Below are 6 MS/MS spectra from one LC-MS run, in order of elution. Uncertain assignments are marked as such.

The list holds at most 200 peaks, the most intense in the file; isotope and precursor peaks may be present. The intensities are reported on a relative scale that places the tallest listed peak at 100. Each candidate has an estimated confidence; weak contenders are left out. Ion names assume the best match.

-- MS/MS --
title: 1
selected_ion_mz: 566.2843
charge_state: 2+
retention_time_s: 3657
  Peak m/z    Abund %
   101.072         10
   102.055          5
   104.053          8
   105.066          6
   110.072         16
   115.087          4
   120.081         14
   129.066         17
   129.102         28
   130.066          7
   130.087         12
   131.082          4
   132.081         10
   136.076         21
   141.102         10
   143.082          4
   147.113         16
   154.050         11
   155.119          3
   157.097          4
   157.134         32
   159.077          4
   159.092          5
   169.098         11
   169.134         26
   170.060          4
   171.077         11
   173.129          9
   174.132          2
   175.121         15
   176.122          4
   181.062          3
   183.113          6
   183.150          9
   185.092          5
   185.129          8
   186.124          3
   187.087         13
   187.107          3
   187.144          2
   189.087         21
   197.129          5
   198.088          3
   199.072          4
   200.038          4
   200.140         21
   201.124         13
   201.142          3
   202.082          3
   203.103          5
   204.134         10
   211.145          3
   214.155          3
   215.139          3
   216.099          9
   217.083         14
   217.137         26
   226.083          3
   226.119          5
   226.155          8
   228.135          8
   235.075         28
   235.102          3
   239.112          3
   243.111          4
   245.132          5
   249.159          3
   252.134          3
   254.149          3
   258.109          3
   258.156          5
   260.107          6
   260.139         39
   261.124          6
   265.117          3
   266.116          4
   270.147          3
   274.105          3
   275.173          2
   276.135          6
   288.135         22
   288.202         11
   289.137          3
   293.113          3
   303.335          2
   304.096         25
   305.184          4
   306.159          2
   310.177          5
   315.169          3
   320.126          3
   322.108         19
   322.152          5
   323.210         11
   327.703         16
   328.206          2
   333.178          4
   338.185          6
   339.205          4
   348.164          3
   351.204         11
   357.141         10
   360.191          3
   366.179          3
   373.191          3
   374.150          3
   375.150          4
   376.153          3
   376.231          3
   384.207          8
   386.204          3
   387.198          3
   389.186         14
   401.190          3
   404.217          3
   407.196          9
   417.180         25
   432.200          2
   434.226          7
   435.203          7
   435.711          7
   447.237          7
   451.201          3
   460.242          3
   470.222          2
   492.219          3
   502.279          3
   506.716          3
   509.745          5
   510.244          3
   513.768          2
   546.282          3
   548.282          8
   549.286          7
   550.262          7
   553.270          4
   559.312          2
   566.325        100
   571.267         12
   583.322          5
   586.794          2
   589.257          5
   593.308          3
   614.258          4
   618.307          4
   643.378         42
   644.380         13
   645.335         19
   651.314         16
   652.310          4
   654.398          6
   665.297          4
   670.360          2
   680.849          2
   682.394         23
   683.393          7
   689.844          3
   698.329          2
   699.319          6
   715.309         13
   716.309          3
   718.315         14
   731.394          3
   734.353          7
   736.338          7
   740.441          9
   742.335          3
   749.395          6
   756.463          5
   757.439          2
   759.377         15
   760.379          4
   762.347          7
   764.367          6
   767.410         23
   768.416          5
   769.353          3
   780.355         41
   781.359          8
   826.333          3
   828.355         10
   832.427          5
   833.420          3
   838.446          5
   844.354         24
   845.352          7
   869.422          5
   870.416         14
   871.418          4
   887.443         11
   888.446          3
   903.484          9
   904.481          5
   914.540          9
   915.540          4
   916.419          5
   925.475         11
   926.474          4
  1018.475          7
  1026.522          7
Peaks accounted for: 147.11 [y1], 310.18 [y2], 447.24 [y3], 548.28 [y4], 645.34 [y5], 759.38 [y6], 887.44 [y7], 1018.48 [y8], 509.75 [y8 2+], 245.13 [b2], 373.19 [b3], 129.10 [y1-H2O], 130.09 [y1-NH3], 869.42 [y7-H2O], 870.42 [y7-NH3], 435.71 [y7-NH3 2+], 217.14 [a2], 101.07 [imm(Q)], 104.05 [imm(M)], 110.07 [imm(H)], 136.08 [imm(Y)], 510.24 [y8 2+ isotope], 760.38 [y6 isotope], 871.42 [y7-NH3 isotope], 888.45 [y7 isotope]
Rank 1: IMQNPTHYK, confident
Residues the ladder does not order: none

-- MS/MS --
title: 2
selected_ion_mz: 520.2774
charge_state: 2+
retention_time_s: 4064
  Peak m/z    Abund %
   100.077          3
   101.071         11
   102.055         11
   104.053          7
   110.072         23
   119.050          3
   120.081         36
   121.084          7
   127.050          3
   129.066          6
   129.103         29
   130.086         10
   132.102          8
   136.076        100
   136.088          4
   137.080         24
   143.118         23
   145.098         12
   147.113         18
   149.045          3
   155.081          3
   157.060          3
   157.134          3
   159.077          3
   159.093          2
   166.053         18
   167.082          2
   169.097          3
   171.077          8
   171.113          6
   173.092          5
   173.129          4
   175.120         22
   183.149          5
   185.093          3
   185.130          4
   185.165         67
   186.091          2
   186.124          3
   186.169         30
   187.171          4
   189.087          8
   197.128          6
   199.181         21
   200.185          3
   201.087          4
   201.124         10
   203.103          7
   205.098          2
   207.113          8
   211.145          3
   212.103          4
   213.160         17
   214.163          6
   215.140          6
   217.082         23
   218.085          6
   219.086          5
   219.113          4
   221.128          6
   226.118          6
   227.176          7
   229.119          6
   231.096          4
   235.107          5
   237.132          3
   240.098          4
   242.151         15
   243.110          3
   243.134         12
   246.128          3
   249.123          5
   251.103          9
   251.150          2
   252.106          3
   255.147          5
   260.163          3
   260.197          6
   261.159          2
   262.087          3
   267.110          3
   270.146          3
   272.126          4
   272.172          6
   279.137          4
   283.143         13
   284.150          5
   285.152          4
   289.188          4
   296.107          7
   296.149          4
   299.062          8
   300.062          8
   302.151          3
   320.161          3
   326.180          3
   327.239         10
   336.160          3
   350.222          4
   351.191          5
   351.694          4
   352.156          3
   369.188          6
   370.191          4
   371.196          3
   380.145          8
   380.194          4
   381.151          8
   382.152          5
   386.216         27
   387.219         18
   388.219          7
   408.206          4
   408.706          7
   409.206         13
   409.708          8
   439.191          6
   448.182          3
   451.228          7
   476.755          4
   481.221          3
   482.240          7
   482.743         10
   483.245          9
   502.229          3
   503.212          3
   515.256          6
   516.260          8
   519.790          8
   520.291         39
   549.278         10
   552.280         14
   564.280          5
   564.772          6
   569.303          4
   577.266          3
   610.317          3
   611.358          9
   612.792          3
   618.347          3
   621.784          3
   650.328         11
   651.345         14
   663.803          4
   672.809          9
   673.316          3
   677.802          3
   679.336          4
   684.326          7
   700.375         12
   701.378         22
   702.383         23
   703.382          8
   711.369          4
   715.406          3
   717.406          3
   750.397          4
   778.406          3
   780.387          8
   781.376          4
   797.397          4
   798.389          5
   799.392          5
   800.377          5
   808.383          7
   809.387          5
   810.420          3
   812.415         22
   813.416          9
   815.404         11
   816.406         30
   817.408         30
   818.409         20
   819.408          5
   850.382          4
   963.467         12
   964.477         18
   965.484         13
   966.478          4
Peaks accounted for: 132.10 [y1], 260.16 [y2], 173.09 [b2], 439.19 [b4], 552.28 [b5], 651.35 [b6], 326.18 [b6 2+], 780.39 [b7], 242.15 [y2-H2O], 243.13 [y2-NH3], 155.08 [b2-H2O], 145.10 [a2], 101.07 [imm(Q)], 102.06 [imm(E)], 110.07 [imm(H)]
Rank 1: TAEHLVEQL, fairly confident
Residues the ladder does not order: T1-A2, E3-H4

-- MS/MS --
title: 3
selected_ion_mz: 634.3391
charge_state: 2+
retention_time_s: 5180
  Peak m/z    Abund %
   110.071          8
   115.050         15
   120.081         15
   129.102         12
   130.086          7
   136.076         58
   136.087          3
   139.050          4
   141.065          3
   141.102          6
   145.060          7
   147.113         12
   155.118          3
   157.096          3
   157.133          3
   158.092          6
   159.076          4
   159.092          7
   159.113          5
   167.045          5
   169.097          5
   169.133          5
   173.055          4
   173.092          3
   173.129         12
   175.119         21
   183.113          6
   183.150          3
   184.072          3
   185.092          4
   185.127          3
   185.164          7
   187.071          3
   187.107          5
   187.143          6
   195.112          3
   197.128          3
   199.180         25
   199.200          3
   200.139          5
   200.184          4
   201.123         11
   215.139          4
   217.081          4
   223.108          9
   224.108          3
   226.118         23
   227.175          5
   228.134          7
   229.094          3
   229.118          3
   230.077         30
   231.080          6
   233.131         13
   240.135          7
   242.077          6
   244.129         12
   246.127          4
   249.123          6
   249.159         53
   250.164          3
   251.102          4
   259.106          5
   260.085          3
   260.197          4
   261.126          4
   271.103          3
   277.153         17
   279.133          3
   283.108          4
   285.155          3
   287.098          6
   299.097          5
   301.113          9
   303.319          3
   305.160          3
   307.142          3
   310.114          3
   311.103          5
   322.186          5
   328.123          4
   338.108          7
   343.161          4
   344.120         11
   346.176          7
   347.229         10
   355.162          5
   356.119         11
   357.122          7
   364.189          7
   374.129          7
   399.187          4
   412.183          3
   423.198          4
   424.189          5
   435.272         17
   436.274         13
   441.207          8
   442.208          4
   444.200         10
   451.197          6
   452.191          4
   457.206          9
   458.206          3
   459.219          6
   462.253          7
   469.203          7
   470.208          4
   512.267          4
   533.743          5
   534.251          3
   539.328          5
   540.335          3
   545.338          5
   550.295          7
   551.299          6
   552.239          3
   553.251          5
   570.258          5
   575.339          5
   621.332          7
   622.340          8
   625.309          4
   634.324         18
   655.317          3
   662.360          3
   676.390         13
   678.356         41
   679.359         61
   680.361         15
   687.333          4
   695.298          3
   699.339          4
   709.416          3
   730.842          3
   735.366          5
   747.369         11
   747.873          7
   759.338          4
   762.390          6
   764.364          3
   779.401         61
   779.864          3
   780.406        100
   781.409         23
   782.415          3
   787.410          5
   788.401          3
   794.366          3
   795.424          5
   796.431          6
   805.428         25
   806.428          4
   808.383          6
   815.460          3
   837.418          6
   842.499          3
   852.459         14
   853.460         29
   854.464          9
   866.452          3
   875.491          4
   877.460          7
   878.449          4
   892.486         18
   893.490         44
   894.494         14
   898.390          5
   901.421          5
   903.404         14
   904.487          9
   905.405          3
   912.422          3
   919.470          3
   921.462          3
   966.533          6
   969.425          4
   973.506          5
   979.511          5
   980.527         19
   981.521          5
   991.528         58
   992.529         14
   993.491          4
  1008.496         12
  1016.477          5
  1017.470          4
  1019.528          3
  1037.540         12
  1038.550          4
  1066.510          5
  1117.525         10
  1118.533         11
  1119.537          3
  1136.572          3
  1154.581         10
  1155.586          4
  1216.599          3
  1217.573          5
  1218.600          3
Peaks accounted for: 147.11 [y1], 260.20 [y2], 347.23 [y3], 462.25 [y4], 575.34 [y5], 676.39 [y6], 805.43 [y7], 904.49 [y8], 991.53 [y9], 1154.58 [y10], 277.15 [b2], 364.19 [b3], 921.46 [b8], 1008.50 [b9], 129.10 [y1-H2O], 130.09 [y1-NH3], 787.41 [y7-H2O], 788.40 [y7-NH3], 973.51 [y9-H2O], 1136.57 [y10-H2O], 346.18 [b3-H2O], 249.16 [a2], 136.08 [imm(Y)], 250.16 [a2 isotope], 806.43 [y7 isotope], 992.53 [y9 isotope], 1155.59 [y10 isotope]
Rank 1: LYSVETIDSLK, confident
Residues the ladder does not order: none

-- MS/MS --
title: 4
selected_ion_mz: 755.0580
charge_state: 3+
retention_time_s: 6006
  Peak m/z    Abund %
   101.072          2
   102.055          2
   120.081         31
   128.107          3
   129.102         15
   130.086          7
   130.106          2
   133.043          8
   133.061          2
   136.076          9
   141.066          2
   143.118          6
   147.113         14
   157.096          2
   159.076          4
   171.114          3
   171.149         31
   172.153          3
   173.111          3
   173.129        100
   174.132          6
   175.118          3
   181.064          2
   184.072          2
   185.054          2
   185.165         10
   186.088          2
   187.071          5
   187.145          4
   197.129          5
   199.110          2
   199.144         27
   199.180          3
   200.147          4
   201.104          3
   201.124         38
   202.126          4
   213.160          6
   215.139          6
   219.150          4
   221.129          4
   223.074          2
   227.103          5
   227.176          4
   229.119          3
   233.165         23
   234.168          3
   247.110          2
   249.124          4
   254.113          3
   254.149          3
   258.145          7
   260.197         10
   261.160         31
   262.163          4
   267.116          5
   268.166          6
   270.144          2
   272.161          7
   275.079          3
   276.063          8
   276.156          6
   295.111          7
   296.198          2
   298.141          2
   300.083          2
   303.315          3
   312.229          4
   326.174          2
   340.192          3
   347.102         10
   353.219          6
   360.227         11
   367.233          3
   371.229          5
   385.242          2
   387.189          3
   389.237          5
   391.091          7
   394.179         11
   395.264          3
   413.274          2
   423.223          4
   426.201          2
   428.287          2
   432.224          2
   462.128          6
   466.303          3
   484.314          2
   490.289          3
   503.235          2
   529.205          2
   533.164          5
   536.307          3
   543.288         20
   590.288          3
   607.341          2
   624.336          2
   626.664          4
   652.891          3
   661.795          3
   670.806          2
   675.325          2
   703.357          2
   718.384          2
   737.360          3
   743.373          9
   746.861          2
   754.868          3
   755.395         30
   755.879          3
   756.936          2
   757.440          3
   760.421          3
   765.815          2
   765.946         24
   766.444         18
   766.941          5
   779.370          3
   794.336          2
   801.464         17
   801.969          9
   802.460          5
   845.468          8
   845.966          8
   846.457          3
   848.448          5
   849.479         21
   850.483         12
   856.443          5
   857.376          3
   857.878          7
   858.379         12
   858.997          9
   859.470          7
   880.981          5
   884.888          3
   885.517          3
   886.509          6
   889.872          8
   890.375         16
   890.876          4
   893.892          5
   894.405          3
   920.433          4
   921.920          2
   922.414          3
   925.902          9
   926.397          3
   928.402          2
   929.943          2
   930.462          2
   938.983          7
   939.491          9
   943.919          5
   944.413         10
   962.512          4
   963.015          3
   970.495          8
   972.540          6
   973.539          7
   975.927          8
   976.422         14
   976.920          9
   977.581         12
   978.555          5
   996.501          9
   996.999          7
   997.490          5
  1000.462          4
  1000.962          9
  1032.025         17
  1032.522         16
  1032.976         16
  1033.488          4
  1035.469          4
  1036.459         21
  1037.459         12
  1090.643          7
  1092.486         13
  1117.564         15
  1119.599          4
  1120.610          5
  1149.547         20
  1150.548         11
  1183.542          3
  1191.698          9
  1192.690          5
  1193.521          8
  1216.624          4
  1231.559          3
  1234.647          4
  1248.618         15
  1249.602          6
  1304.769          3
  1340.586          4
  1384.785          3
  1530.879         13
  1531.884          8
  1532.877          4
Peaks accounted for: 147.11 [y1], 260.20 [y2], 389.24 [y3], 849.48 [y7], 977.58 [y8], 1090.64 [y9], 1191.70 [y10], 1304.77 [y11], 652.89 [y11 2+], 1530.88 [y13], 765.95 [y13 2+], 801.46 [y14 2+], 938.98 [y16 2+], 996.50 [y17 2+], 1032.03 [y18 2+], 201.12 [b2], 272.16 [b3], 387.19 [b4], 129.10 [y1-H2O], 130.09 [y1-NH3], 371.23 [y3-H2O], 484.31 [y4-H2O], 756.94 [y13-H2O 2+], 757.44 [y13-NH3 2+], 930.46 [y16-NH3 2+], 254.15 [b3-H2O], 529.21 [b5-H2O], 173.13 [a2], 298.14 [int(APE)], 347.10 [int(ADC(cam))], 391.09 [int(DC(cam)D)], 462.13 [int(ADC(cam)D)], 102.06 [imm(E)], 133.04 [imm(C(cam))], 136.08 [imm(Y)], 130.11 [y1-H2O isotope], 174.13 [a2 isotope], 202.13 [b2 isotope], 766.44 [y13 2+ isotope], 766.94 [y13 2+ 2nd isotope], 801.97 [y14 2+ isotope], 850.48 [y7 isotope], 939.49 [y16 2+ isotope], 997.00 [y17 2+ isotope], 1032.52 [y18 2+ isotope], 1531.88 [y13 isotope], 1532.88 [y13 2nd isotope]
Rank 1: SIADC(cam)DAPELTIKPSYIELK, confident
Residues the ladder does not order: S1-I2, C5-D6, P8-E9, P14-I17

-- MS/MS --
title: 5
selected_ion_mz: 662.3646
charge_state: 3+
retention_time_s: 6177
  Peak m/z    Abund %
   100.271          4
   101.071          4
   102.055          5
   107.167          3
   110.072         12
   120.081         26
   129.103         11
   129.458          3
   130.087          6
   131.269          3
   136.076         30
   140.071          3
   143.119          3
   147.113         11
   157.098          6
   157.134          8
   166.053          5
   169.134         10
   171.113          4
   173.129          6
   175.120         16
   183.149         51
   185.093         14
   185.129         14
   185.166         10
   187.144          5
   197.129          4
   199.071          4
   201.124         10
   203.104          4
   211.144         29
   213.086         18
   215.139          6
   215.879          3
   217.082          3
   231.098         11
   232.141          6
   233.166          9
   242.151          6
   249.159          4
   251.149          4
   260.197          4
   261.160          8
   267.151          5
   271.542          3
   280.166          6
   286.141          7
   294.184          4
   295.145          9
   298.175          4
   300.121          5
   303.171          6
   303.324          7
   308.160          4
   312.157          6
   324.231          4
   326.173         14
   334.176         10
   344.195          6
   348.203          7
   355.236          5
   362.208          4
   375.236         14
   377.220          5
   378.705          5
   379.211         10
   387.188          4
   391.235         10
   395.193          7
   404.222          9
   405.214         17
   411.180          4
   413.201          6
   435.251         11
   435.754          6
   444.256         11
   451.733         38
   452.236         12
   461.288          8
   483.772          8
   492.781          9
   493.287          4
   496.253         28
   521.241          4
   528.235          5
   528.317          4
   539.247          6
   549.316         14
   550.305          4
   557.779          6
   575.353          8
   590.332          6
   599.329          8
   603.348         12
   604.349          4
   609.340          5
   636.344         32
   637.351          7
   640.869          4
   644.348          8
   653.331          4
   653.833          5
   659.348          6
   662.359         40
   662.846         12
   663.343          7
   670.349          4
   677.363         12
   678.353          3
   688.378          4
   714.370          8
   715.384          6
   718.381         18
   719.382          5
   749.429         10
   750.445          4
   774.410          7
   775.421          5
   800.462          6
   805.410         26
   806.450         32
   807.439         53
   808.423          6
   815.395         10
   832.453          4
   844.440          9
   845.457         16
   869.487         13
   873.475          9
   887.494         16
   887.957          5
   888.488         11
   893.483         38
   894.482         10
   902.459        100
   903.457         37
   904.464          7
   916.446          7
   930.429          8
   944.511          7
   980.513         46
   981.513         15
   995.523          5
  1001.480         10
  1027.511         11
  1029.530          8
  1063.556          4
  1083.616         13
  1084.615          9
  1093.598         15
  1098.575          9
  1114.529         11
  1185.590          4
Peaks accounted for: 175.12 [y1], 375.24 [y3], 603.35 [y5], 718.38 [y6], 805.41 [y7], 902.46 [y8], 451.73 [y8 2+], 1098.58 [y10], 1185.59 [y11], 714.37 [y13 2+], 887.96 [y16 2+], 944.51 [y17 2+], 211.14 [b2], 800.46 [b7], 887.49 [b8], 444.26 [b8 2+], 492.78 [b9 2+], 1083.62 [b10], 869.49 [b8-H2O], 435.25 [b8-H2O 2+], 483.77 [b9-H2O 2+], 183.15 [a2], 662.36 [prec 3+], 294.18 [int(PVP)], 300.12 [int(PSD)], 324.23 [int(LPL)], 348.20 [int(PLH)], 413.20 [int(ESPV)], 461.29 [int(LPLH)], 590.33 [int(PLHLE)], 677.36 [int(PLHLES)], 102.06 [imm(E)], 110.07 [imm(H)], 435.75 [b8-H2O 2+ isotope], 452.24 [y8 2+ isotope], 493.29 [b9 2+ isotope], 604.35 [y5 isotope], 719.38 [y6 isotope], 903.46 [y8 isotope], 904.46 [y8 2nd isotope], 1084.62 [b10 isotope]
Rank 1: PLPLHLESPVPSDIDISR, confident
Residues the ladder does not order: P3-H5, L6-E7, I14-D15, I16-S17

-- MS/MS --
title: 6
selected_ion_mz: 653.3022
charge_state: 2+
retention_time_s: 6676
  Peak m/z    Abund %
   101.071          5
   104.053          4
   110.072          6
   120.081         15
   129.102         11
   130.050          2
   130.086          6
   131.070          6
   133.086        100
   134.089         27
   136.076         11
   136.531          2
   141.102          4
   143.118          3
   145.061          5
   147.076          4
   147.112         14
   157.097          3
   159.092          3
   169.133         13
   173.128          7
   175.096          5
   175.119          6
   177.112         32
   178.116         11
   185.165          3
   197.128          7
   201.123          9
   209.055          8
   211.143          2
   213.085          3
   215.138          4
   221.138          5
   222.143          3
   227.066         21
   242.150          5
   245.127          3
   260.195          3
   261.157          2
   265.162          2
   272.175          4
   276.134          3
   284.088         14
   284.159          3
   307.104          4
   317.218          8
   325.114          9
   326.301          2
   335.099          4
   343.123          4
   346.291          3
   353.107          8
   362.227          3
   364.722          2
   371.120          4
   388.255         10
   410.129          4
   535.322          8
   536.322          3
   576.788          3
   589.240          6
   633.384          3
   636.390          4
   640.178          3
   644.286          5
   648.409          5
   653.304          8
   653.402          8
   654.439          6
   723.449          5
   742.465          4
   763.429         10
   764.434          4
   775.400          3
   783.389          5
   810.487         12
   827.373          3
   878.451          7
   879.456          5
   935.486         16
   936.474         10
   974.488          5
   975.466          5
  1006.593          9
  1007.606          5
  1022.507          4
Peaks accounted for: 147.11 [y1], 260.20 [y2], 317.22 [y3], 388.26 [y4], 535.32 [y5], 648.41 [y6], 763.43 [y7], 878.45 [y8], 935.49 [y9], 1022.51 [y10], 227.07 [b2], 284.09 [b3], 371.12 [b4], 129.10 [y1-H2O], 130.09 [y1-NH3], 209.06 [b2-H2O], 353.11 [b4-H2O], 410.13 [b5-H2O], 640.18 [b7-H2O], 343.12 [a4], 644.29 [prec-H2O 2+], 653.30 [prec 2+], 242.15 [int(AGL)], 276.13 [int(FAG)], 120.08 [imm(F)], 536.32 [y5 isotope], 764.43 [y7 isotope], 879.46 [y8 isotope]
Rank 1: EN(-nh3)GSGDDLFAGLK, leaning

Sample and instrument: The sample was digested using trypsin. Fragmentation technique: HCD.